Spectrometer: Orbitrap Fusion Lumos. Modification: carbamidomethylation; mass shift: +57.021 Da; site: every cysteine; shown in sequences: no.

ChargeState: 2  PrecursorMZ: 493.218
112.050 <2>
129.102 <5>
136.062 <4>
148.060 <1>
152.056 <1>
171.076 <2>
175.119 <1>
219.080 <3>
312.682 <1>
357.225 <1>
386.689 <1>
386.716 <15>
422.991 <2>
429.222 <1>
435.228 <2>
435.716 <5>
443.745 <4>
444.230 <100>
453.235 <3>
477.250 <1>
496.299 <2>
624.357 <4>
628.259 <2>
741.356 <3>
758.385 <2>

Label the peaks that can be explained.
y1 at 175.119, a2 at 219.080, y3-98 at 357.225, y6-98^2+ at 386.716, y6^2+ at 435.716, precursor-98^2+ at 444.230

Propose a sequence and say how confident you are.
DMQRLS[Phospho]R
Reliability: 0.99

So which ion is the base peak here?
m/z 444.230 is assigned as precursor-98^2+, that is, the whole peptide after loss of phosphoric acid.